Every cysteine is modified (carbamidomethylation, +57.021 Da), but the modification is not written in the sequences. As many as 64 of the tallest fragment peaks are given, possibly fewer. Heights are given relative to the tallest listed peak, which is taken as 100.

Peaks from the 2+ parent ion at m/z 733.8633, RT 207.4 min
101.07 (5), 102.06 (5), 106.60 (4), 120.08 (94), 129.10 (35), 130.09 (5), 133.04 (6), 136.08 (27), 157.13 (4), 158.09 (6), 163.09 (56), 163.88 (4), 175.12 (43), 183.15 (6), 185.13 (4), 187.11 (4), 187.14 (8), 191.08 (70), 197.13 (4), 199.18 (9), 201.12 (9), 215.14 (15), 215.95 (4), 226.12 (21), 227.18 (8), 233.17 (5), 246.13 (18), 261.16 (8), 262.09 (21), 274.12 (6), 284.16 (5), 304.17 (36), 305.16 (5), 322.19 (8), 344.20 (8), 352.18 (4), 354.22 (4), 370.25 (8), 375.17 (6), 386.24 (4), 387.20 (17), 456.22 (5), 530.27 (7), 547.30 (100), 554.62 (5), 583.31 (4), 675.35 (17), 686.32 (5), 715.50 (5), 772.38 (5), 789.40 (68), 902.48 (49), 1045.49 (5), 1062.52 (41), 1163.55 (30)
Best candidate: (carb)-FLTCINQPQFR
Confidence: 0.99
Molecular formula: C65H99N19O18S | Mass error: -1.1 ppm | Explained intensity: 76% | Backbone bonds with an ion: 9 of 10 | Taxon: Homo sapiens | Precursor neutral mass: 1465.712 Da
Explained peaks: y1 = 175.12 | y2 = 322.19 | y4 = 547.30 | y5 = 675.35 | y6 = 789.40 | y7 = 902.48 | y8 = 1062.52 | b1 = 191.08 | b2 = 304.17 | y1-NH3 = 158.09 | y4-NH3 = 530.27 | y6-NH3 = 772.38 | y8-NH3 = 1045.49 | b3-H2O = 387.20 | a1 = 163.09 | int(LT-CO) = 187.14 | int(LT-H2O) = 197.13 | int(LT) = 215.14 | int(QP) = 226.12 | int(CI-CO) = 246.13 | int(TC) = 262.09 | int(CI) = 274.12 | int(LTC) = 375.17 | immonium Q = 101.07 | immonium F = 120.08 | immonium C(cam) = 133.04

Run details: This one is from Homo sapiens. Fragmentation was done with HCD.